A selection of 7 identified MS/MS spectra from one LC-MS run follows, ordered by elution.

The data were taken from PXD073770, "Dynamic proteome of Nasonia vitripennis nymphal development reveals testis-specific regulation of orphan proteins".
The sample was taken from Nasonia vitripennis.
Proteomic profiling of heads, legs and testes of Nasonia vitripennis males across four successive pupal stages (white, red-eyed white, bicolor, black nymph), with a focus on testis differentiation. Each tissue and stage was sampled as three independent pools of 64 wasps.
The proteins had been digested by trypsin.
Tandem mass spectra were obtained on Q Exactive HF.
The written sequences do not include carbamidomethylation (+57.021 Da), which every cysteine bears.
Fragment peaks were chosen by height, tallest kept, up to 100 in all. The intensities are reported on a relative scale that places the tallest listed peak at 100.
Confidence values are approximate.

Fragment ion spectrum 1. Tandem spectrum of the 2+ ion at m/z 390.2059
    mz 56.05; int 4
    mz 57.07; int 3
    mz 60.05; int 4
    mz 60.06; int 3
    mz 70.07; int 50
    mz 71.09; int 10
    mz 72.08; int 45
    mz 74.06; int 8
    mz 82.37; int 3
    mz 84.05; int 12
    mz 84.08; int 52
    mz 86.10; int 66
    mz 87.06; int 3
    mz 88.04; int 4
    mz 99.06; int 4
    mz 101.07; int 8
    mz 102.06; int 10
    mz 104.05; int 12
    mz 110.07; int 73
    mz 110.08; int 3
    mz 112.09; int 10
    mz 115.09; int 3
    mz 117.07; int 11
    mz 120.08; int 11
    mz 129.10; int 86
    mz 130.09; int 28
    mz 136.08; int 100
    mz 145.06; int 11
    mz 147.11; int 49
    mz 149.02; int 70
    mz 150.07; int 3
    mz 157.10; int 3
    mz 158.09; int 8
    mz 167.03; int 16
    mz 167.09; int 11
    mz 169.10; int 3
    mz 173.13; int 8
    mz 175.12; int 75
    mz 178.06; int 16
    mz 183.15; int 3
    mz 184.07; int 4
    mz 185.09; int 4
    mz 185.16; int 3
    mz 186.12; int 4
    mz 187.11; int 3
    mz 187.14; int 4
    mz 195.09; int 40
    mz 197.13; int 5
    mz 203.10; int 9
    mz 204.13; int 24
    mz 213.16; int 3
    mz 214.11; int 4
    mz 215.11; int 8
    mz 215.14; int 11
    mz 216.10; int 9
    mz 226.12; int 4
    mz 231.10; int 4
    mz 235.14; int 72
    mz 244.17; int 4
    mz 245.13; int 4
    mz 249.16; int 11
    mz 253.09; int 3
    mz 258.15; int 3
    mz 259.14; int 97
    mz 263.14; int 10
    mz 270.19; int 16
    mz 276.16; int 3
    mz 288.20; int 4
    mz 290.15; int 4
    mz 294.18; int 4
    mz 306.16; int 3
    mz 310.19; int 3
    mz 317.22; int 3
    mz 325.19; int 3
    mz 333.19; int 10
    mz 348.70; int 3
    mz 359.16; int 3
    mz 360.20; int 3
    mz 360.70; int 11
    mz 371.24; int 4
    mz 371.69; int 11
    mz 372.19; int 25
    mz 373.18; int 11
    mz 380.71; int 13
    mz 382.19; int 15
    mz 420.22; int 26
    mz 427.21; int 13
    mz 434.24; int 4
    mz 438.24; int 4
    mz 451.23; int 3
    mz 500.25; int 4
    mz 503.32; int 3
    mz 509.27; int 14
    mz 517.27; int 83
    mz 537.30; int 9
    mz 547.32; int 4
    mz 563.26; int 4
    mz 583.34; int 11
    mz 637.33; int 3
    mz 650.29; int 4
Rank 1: VYPSGTR
Estimated confidence: 98%
Close rivals: none found
Precursor mass error: -0.1 ppm; Share of listed intensity explained: 39%; Bonds covered: 5 of 6
What each peak is: y1 = 175.12, y2 = 276.16, y3 = 333.19, y4 = 420.22, y5 = 517.27, y5(2+) = 259.14, b2 = 263.14, b3 = 360.20, y1-NH3 = 158.09, y5-NH3 = 500.25, b2-H2O = 245.13, a2 = 235.14, immonium S = 60.05, immonium P = 70.07, immonium V = 72.08, immonium T = 74.06, immonium R-NH3 = 112.09, immonium Y = 136.08

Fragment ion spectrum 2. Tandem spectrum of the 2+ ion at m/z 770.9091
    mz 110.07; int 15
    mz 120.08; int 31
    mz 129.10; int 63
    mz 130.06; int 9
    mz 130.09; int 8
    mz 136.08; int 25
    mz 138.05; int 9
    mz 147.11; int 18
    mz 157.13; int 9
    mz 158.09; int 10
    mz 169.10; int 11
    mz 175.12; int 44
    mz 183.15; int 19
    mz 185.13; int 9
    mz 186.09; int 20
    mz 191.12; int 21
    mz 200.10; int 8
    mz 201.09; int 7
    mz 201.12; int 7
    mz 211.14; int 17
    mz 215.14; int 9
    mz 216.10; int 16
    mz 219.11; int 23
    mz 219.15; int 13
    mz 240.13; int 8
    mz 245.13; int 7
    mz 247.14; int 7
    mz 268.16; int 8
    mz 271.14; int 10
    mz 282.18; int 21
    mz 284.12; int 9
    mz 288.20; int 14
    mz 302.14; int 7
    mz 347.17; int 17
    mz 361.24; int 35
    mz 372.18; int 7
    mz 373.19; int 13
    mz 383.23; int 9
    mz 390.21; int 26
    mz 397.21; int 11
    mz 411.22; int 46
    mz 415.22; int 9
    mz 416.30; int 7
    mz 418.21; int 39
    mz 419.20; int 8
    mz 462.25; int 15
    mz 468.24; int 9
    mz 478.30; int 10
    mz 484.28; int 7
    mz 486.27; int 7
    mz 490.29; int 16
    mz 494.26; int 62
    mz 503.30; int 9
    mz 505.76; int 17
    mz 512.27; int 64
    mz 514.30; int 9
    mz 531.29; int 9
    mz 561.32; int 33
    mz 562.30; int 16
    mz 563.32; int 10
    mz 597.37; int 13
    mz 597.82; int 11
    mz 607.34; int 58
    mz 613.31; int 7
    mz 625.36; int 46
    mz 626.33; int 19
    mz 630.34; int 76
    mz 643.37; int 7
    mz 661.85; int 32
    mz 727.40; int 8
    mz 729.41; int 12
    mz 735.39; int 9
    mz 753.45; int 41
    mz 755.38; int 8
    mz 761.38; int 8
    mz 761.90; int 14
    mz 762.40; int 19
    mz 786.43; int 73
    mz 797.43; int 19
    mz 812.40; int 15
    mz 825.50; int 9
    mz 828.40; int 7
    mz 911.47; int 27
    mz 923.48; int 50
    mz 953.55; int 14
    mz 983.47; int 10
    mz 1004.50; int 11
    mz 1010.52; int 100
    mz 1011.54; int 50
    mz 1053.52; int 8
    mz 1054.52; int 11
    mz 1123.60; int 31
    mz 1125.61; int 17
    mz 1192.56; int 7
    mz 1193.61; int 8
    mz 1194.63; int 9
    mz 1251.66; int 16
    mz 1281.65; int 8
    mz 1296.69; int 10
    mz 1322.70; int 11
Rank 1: AFAGAISHGVPNMIR
Estimated confidence: 99%
Close rivals: none found
Precursor mass error: +3.7 ppm; Share of listed intensity explained: 45%; Bonds covered: 12 of 14
What each peak is: y1 = 175.12, y2 = 288.20, y5 = 630.34, y6 = 729.41, y7 = 786.43, y8 = 923.48, y8(2+) = 462.25, y9 = 1010.52, y9(2+) = 505.76, y10 = 1123.60, y10(2+) = 562.30, y11 = 1194.63, y11(2+) = 597.82, y12 = 1251.66, y12(2+) = 626.33, y13 = 1322.70, y13(2+) = 661.85, y14(2+) = 735.39, b2 = 219.11, b4 = 347.17, b5 = 418.21, b6 = 531.29, b8 = 755.38, b9 = 812.40, b10 = 911.47, y1-NH3 = 158.09, y5-NH3 = 613.31, a2 = 191.12, a5 = 390.21, precursor-H2O(2+) = 761.90, int AI-CO = 157.13, int AI = 185.13, int AGA = 200.10, int IS = 201.12, immonium H = 110.07, immonium F = 120.08, precursor-H2O(2+) iso1 = 762.40

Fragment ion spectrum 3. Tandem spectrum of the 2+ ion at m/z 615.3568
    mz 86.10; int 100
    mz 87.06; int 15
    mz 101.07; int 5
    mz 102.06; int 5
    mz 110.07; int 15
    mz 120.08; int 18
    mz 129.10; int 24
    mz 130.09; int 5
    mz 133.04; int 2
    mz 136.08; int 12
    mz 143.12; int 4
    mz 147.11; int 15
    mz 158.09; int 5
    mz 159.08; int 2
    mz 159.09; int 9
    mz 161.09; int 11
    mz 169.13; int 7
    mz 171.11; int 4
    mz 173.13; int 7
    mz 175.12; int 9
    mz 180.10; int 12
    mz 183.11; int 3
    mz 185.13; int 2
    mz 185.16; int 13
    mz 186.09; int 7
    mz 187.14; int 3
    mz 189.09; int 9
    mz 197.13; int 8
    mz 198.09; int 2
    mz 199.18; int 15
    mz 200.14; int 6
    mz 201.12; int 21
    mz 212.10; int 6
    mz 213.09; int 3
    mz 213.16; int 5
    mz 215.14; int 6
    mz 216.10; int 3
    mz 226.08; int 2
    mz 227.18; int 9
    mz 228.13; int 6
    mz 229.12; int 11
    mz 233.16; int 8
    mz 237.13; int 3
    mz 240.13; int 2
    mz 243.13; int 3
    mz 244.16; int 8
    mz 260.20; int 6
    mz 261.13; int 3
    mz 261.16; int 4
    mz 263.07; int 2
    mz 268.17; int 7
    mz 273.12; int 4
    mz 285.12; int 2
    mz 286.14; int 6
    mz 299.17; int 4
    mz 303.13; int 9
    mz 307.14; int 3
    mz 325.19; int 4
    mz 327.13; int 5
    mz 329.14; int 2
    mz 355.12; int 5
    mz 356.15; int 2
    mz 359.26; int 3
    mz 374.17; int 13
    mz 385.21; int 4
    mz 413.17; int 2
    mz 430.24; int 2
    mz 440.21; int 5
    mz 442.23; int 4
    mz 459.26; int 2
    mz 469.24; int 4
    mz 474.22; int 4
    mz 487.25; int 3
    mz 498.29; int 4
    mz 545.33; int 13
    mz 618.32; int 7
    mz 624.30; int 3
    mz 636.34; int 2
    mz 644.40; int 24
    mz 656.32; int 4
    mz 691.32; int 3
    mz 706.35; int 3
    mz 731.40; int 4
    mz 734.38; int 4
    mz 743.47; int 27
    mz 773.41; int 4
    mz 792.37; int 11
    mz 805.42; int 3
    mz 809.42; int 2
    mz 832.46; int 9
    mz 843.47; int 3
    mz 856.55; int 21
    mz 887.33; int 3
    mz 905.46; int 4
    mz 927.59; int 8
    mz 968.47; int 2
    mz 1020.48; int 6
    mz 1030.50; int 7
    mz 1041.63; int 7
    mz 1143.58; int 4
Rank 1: TSNALVVGEVLK
Estimated confidence: 99%
Close rivals: none found
Precursor mass error: -3.0 ppm; Share of listed intensity explained: 46%; Bonds covered: 9 of 11
What each peak is: y1 = 147.11, y2 = 260.20, y3 = 359.26, y5 = 545.33, y6 = 644.40, y7 = 743.47, y8 = 856.55, y9 = 927.59, y10 = 1041.63, b2 = 189.09, b3 = 303.13, b4 = 374.17, b5 = 487.25, y1-H2O = 129.10, y1-NH3 = 130.09, b3-H2O = 285.12, b4-H2O = 356.15, b5-H2O = 469.24, a2 = 161.09, a5 = 459.26, int SNA = 273.12, int VGE = 286.14, int NAL = 299.17, int VVGE = 385.21, immonium L/I = 86.10, immonium N = 87.06, immonium E = 102.06

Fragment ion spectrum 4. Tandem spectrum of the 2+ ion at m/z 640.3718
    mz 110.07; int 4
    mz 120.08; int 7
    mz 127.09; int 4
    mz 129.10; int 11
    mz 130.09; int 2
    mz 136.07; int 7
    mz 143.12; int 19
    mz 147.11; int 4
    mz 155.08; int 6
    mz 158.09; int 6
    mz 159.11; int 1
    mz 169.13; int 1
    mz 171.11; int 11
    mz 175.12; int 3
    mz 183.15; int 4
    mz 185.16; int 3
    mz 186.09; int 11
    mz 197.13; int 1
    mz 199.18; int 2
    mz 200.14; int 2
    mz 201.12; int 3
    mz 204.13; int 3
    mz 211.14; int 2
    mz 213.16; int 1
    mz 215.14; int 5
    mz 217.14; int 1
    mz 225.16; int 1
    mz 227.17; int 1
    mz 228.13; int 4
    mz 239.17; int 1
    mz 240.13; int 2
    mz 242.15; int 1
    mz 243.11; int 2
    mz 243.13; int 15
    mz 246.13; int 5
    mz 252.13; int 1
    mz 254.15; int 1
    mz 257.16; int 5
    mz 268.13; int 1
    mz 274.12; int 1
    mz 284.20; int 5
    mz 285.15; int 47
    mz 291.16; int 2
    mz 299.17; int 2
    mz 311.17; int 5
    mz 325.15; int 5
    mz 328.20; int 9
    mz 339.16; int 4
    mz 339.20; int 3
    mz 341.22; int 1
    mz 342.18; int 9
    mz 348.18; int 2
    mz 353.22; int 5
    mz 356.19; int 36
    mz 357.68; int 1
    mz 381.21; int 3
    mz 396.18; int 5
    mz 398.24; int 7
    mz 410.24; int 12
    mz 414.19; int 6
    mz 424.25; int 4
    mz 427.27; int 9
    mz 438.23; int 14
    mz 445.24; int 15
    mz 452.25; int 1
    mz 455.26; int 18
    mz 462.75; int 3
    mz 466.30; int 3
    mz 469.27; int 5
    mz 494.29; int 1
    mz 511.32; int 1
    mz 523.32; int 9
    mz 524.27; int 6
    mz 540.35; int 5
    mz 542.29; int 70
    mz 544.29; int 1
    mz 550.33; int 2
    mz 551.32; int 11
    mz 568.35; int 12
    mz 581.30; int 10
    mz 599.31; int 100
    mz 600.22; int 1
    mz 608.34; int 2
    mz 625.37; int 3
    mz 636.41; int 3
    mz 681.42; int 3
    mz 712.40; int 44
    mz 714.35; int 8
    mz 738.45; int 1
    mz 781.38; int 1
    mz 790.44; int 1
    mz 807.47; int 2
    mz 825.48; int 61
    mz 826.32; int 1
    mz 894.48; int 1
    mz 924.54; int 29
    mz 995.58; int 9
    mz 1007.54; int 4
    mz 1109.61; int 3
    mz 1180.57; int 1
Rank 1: GINAVLLGPPGSGK
Estimated confidence: 99%
Close rivals: none found
Precursor mass error: -0.4 ppm; Share of listed intensity explained: 72%; Bonds covered: 12 of 13
What each peak is: y1 = 147.11, y2 = 204.13, y3 = 291.16, y4 = 348.18, y5 = 445.24, y6 = 542.29, y7 = 599.31, y8 = 712.40, y9 = 825.48, y11 = 995.58, b2 = 171.11, b3 = 285.15, b4 = 356.19, b5 = 455.26, b6 = 568.35, b7 = 681.42, b8 = 738.45, y1-H2O = 129.10, y1-NH3 = 130.09, y7-H2O = 581.30, y9-H2O = 807.47, b3-NH3 = 268.13, b4-NH3 = 339.16, b5-NH3 = 438.23, b6-H2O = 550.33, b6-NH3 = 551.32, a2 = 143.12, a3 = 257.16, a4 = 328.20, a6 = 540.35, int GP-CO = 127.09, int GP = 155.08, int NA-CO = 158.09, int VL-CO = 185.16, int NA = 186.09, int LL-CO = 199.18, int IN-CO = 200.14, int VL = 213.16, int LL = 227.17, int IN = 228.13, int GPP = 252.13, int AVL = 284.20, int INA = 299.17, int PPGSG = 396.18, int INAV = 398.24

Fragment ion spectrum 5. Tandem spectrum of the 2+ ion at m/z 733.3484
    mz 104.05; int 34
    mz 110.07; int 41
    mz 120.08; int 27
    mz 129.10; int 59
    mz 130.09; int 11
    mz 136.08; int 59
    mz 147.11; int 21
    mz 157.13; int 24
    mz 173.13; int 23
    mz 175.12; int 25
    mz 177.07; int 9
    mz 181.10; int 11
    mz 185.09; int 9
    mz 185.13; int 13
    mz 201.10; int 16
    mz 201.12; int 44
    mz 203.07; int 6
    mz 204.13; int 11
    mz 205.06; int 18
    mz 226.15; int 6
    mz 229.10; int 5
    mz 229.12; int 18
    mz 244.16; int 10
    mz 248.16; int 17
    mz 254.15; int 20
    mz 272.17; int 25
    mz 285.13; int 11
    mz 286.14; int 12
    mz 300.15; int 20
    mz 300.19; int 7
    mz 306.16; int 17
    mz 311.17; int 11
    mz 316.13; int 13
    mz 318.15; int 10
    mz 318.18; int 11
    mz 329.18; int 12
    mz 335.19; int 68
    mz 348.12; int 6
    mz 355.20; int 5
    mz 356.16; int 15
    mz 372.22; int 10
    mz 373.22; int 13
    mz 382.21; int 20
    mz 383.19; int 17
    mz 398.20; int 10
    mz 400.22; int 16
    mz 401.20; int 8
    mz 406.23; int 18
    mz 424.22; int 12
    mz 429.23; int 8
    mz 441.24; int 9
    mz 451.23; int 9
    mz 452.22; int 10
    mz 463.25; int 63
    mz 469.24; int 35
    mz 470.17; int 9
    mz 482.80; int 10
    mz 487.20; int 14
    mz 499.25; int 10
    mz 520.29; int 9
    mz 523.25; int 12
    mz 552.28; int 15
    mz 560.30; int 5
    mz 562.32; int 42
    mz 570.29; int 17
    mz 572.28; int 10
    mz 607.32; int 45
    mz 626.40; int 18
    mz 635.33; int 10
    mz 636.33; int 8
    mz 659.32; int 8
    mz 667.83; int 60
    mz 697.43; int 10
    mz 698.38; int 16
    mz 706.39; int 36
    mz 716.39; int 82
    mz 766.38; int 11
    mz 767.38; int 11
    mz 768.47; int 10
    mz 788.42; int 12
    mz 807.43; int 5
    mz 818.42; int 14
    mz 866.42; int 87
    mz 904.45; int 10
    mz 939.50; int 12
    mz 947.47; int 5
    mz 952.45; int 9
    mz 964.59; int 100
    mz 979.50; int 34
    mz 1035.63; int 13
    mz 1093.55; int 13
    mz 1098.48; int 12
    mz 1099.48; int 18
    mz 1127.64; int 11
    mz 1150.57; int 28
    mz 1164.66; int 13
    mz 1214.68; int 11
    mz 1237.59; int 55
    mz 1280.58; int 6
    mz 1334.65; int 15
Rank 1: MPSGNICVSFTPR
Estimated confidence: 99%
Close rivals: none found
Precursor mass error: -2.1 ppm; Share of listed intensity explained: 31%; Bonds covered: 12 of 12
What each peak is: y1 = 175.12, y2 = 272.17, y3 = 373.22, y4 = 520.29, y5 = 607.32, y6 = 706.39, y7 = 866.42, y8 = 979.50, y9 = 1093.55, y10 = 1150.57, y11 = 1237.59, y12 = 1334.65, y12(2+) = 667.83, b2 = 229.10, b3 = 316.13, b5 = 487.20, y12-NH3(2+) = 659.32, b5-NH3 = 470.17, a2 = 201.10, int PSGN = 356.16, int PSGNI = 469.24, immonium M = 104.05, immonium F = 120.08

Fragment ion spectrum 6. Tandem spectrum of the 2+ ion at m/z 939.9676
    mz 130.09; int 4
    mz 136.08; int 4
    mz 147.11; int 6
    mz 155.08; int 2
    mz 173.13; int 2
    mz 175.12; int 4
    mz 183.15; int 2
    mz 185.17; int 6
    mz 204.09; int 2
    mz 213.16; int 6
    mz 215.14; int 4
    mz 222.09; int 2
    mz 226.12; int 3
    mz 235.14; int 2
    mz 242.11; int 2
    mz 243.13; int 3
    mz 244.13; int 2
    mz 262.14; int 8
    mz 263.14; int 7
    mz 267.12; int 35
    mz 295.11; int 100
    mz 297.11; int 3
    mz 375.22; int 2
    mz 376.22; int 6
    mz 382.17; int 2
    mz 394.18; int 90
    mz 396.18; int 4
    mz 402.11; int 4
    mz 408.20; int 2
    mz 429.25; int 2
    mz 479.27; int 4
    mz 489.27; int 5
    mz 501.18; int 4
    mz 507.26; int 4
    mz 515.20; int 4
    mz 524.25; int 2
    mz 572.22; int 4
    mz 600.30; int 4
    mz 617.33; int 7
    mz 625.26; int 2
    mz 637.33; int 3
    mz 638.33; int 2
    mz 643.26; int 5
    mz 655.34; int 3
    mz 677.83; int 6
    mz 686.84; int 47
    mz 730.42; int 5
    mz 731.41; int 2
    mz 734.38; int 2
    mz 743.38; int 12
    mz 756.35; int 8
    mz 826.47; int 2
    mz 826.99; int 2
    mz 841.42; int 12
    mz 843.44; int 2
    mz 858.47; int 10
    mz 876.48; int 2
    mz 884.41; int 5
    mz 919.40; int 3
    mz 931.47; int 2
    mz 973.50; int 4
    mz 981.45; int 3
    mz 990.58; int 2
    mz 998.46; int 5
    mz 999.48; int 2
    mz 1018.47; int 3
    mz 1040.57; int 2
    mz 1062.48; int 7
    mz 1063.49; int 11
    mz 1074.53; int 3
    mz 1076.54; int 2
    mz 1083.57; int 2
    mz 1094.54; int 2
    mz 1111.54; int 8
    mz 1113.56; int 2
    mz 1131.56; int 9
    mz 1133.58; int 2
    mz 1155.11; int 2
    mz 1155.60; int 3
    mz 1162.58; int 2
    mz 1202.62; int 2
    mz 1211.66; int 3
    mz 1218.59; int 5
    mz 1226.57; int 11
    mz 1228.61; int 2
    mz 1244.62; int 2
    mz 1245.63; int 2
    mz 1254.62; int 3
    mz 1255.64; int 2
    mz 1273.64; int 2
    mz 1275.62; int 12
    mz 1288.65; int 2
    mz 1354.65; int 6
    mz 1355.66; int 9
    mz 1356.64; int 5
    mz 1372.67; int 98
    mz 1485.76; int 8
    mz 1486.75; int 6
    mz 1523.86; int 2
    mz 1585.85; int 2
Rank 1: MYVLPGSGTDQIQNIDK
Estimated confidence: 99%
Close rivals: none found
Precursor mass error: +0.7 ppm; Share of listed intensity explained: 71%; Bonds covered: 14 of 16
What each peak is: y1 = 147.11, y2 = 262.14, y3 = 375.22, y4 = 489.27, y5 = 617.33, y7 = 858.47, y8 = 973.50, y9 = 1074.53, y10 = 1131.56, y11 = 1218.59, y12 = 1275.62, y13 = 1372.67, y13(2+) = 686.84, y14 = 1485.76, y14(2+) = 743.38, b2 = 295.11, b3 = 394.18, b4 = 507.26, y1-NH3 = 130.09, y2-H2O = 244.13, y5-NH3 = 600.30, y10-H2O = 1113.56, y13-H2O = 1354.65, y13-H2O(2+) = 677.83, y14-H2O(2+) = 734.38, a2 = 267.12, a4 = 479.27, int PG = 155.08, int VL-CO = 185.17, int VL = 213.16, int YV-CO = 235.14, int PGS = 242.11, int YV = 263.14, int YVL = 376.22, immonium Y = 136.08, y13-H2O iso1 = 1355.66

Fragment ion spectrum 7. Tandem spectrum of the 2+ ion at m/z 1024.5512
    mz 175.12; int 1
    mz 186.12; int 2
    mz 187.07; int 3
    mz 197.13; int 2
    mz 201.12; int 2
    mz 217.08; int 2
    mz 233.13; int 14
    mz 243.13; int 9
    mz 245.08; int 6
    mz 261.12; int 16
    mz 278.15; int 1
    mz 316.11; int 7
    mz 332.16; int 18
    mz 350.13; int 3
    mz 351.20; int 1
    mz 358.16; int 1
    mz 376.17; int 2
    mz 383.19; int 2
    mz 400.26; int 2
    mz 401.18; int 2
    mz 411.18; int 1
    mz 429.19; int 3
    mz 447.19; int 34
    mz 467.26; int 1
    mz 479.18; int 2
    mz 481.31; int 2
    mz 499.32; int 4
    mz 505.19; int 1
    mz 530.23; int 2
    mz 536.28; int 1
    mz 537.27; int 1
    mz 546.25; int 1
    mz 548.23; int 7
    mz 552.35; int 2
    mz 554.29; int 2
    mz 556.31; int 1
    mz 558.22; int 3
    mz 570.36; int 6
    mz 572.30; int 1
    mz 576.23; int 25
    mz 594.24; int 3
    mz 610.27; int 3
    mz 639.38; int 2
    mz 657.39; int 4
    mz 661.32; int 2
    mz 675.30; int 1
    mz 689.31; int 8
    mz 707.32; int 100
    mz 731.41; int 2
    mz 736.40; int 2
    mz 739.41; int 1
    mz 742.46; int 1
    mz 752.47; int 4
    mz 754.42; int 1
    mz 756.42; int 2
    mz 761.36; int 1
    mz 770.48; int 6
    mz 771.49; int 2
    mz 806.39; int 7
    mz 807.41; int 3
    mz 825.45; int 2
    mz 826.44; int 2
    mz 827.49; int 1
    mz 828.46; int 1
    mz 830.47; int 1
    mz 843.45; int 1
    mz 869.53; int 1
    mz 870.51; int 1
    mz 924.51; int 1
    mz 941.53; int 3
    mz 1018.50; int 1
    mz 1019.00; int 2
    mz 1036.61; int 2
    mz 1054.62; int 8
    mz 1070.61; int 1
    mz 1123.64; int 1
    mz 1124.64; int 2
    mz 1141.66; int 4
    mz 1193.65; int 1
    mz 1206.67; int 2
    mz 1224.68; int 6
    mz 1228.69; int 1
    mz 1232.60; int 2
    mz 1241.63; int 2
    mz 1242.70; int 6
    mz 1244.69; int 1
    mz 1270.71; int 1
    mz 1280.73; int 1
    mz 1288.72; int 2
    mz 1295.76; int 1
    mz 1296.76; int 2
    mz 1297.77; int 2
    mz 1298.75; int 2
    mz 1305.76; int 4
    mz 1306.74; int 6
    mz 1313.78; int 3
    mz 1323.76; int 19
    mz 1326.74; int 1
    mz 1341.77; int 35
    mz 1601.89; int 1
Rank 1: GKLTVASIGNLSTVPYADEL
Estimated confidence: 99%
Close rivals: none found
Precursor mass error: +2.0 ppm; Share of listed intensity explained: 80%; Bonds covered: 15 of 19
What each peak is: y3 = 376.17, y5 = 610.27, y6 = 707.32, y7 = 806.39, b2 = 186.12, b4 = 400.26, b5 = 499.32, b6 = 570.36, b7 = 657.39, b8 = 770.48, b9 = 827.49, b10 = 941.53, b11 = 1054.62, b12 = 1141.66, b13 = 1242.70, b14 = 1341.77, b16 = 1601.89, y2-H2O = 243.13, y3-H2O = 358.16, y4-H2O = 429.19, y6-H2O = 689.31, b5-H2O = 481.31, b6-H2O = 552.35, b7-H2O = 639.38, b8-H2O = 752.47, b10-NH3 = 924.51, b11-H2O = 1036.61, b12-H2O = 1123.64, b12-NH3 = 1124.64, b13-H2O = 1224.68, b14-H2O = 1323.76, b17-NH3(2+) = 828.46, a14 = 1313.78, int AD = 187.07, int VP = 197.13, int TV = 201.12, int DE-CO = 217.08, int PY-CO = 233.13, int DE = 245.08, int PY = 261.12, int ADE = 316.11, int PYA = 332.16, int YAD = 350.13, int PYAD = 447.19, int YADE = 479.18, int PYADE = 576.23